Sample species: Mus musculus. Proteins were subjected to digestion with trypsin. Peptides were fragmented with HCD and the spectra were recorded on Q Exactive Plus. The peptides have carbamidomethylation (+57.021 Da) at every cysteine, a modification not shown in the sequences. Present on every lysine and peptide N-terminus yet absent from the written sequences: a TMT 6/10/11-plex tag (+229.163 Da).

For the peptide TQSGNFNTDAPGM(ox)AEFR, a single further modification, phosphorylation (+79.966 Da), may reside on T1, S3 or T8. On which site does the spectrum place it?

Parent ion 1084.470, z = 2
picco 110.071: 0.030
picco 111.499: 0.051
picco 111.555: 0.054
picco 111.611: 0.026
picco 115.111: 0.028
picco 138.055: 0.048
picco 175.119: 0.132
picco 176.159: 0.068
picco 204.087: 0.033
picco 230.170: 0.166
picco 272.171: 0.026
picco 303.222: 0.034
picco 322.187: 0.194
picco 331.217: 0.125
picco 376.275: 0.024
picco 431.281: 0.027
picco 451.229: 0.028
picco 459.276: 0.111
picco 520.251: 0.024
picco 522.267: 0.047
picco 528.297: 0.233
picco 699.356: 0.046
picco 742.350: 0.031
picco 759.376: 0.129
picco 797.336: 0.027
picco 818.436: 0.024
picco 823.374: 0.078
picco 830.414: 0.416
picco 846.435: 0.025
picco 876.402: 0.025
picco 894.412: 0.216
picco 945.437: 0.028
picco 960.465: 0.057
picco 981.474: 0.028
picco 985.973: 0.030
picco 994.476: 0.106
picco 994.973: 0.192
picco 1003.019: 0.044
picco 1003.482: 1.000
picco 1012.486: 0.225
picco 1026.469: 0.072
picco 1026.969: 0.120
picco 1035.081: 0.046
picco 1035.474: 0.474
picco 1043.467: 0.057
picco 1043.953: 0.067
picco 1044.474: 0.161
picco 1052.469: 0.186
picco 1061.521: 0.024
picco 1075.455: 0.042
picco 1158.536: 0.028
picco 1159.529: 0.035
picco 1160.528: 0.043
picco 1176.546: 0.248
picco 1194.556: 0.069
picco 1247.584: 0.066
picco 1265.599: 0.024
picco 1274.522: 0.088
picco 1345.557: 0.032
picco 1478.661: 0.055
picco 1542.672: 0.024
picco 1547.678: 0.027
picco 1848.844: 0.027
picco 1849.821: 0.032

The peptide is TQS(ph)GNFNTDAPGM(ox)AEFR; the site is S3. Putting the modification on S3 matches b1 at 331.217 and b2 at 459.276; putting it on T1 does not. Localization to S3 is in line with b5 at 797.336 and y14 at 1542.672; localization to T8 is not.

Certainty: confident
Ions assigned:
* 175.119 = y1
* 230.170 = intact tag
* 303.222 = a1
* 322.187 = y2
* 331.217 = b1
* 431.281 = a2
* 451.229 = y3
* 459.276 = b2
* 522.267 = y4
* 528.297 = b3-H3PO4
* 699.356 = b5-H3PO4
* 759.376 = y7-CH4SO
* 797.336 = b5
* 823.374 = y7
* 830.414 = y8-CH4SO
* 846.435 = b6-H3PO4
* 876.402 = y8-H2O
* 894.412 = y8
* 945.437 = y9-CH4SO
* 960.465 = b7-H3PO4
* 1035.474 = prec-H3PO4(2+)
* 1052.469 = prec-CH4SO(2+)
* 1061.521 = b8-H3PO4
* 1075.455 = prec-H2O(2+)
* 1160.528 = y11-CH4SO
* 1176.546 = b9-H3PO4
* 1247.584 = b10-H3PO4
* 1274.522 = b9
* 1345.557 = b10
* 1478.661 = y14-CH4SO
* 1542.672 = y14